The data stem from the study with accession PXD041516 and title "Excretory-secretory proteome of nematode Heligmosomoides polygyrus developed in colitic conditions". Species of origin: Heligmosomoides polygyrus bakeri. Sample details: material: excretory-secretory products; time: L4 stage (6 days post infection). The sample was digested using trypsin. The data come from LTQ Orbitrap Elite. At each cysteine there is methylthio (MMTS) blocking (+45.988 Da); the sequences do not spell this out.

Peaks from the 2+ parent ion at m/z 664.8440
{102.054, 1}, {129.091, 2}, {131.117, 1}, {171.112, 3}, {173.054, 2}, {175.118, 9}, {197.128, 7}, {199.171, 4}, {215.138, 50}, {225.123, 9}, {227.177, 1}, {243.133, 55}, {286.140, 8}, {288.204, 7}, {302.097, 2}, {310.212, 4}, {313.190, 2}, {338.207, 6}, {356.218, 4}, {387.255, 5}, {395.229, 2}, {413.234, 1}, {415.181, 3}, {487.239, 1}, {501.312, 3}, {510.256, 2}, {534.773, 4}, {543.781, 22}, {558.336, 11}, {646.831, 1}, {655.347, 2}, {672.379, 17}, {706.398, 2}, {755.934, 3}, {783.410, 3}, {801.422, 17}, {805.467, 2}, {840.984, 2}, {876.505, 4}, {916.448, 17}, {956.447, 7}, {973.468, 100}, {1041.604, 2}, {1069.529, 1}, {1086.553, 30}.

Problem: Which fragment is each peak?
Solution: 102.05 is a1; 171.11 is int(IG); 173.05 is int(GD); 175.12 is y1; 215.14 is a2; 225.12 is b2-H2O; 227.18 is int(LI); 243.13 is b2; 286.14 is int(IGD); 288.20 is y2; 302.10 is int(GDE); 338.21 is b3-H2O; 356.22 is b3; 395.23 is b4-H2O; 413.23 is b4; 415.18 is int(IGDE); 487.24 is y9++; 501.31 is y4; 510.26 is b5-H2O; 534.77 is y10-H2O++; 543.78 is y10++; 558.34 is y5; 655.35 is y6-NH3; 672.38 is y6; 783.41 is y7-H2O; 801.42 is y7; 916.45 is y8; 956.45 is y9-NH3; 973.47 is y9; 1069.53 is y10-NH3; 1086.55 is y10

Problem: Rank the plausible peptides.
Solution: ELIGDENGNVIR [99%]

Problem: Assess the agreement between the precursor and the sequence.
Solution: m/z (calc) = 664.8439; error = +0.2 ppm.

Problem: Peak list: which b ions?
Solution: b2, b3 and b4.